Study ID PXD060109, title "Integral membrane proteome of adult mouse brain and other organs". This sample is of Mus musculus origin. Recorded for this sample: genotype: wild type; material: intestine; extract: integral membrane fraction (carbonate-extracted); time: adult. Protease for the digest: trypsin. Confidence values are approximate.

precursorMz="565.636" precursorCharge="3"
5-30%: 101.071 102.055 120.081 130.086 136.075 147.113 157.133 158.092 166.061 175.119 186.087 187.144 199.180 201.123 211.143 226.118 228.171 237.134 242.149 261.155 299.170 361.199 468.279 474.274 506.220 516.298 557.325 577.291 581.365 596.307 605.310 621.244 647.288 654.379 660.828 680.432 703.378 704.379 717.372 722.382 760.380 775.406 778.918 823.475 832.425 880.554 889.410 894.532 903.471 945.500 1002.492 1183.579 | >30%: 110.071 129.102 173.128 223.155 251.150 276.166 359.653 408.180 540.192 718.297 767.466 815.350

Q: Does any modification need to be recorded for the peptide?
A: None.

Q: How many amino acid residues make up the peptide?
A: Number of residues: 15.

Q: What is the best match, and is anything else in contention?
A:
1. TVVKEPLLPPDDDTR [99%]

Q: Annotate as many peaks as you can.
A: 102.055 (Imm-E) | 158.092 (y1-17) | 173.128 (a2) | 175.119 (y1) | 201.123 (b2) | 276.166 (y2) | 359.653 (y6^2) | 408.180 (y7^2) | 468.279 (int KEPL) | 506.220 (y4) | 540.192 (int PPDDD) | 557.325 (b5) | 621.244 (y5) | 654.379 (b6) | 718.297 (y6) | 767.466 (b7) | 815.350 (y7) | 880.554 (b8)

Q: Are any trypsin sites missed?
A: Uncut after K4; total 1.